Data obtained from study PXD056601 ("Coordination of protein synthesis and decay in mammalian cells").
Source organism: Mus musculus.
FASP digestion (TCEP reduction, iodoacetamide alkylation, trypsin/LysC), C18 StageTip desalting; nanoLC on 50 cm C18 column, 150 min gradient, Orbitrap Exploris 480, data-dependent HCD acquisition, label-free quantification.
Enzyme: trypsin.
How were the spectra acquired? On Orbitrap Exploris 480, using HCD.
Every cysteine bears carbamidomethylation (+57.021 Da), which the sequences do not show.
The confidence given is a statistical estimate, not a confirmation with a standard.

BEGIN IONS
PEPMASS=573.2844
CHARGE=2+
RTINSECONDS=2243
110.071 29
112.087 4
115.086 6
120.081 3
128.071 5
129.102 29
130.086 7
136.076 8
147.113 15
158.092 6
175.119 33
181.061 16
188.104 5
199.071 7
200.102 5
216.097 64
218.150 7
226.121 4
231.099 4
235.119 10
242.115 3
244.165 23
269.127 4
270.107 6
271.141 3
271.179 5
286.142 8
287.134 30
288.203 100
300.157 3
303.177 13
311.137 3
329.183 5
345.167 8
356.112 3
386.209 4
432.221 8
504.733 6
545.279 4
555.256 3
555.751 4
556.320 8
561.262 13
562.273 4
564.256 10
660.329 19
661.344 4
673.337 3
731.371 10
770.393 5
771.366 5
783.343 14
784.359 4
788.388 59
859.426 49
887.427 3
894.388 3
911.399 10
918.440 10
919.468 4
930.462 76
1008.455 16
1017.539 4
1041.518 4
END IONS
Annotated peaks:
- 112.087: R-17 immonium
- 158.092: y1-17
- 175.119: y1
- 188.104: a2
- 199.071: b2-17
- 200.102: int(QA)
- 216.097: b2
- 269.127: b3-18
- 270.107: b3-17
- 271.141: int(QAA)
- 287.134: b3
- 300.157: int(AVE)
- 303.177: y2
- 432.221: y3
- 561.262: y4
- 660.329: y5
- 731.371: y6
- 771.366: y7-17
- 788.388: y7
- 859.426: y8
- 930.462: y9
Shortlist:
* SQAAGAVEEQR, probability 0.90
Mods: none; Elemental formula: C45H76N16O19; Explained intensity: 50%; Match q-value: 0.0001; Source protein: Protein KTI12 homolog (Kti12, Q9D1R2); Residues: 144-154; Protein's organism: Mus musculus; Measured neutral mass: 1144.554 Da; Residues the ladder does not order: S1-Q2